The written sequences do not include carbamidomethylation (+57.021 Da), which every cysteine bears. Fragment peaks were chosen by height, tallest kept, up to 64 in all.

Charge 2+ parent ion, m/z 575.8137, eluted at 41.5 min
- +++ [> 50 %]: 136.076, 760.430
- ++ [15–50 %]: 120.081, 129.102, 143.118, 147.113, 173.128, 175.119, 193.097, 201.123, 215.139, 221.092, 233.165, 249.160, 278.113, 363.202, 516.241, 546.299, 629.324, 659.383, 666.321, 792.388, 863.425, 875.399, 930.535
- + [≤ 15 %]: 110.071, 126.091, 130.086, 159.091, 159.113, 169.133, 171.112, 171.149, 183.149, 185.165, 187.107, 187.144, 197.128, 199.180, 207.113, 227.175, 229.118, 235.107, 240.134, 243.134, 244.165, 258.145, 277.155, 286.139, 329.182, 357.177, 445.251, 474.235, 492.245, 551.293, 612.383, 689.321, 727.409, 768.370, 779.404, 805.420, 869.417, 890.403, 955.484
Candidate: GYGITLGNSLR
Certainty: 0.65
Alternative assignments: GYGLTLGNSLR 0.35
I/L variants: identical fragment masses.
Precursor neutral mass: 1149.613 Da
Matched peaks for the leading candidate:
ion	m/z
Imm-Y	136.076
y1	175.119
a2	193.097
b2	221.092
b3	278.113
b5-H2O	474.235
b5	492.245
y5	546.299
y6	659.383
y7	760.430
b9	863.425
y9	930.535

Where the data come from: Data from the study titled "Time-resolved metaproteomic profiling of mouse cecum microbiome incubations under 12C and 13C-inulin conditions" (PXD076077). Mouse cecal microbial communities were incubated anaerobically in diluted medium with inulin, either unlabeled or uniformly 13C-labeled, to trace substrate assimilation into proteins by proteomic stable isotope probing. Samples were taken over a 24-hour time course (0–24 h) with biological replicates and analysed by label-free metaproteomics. Enzyme: trypsin. The measurements used Orbitrap Fusion as the mass spectrometer and HCD for fragmentation.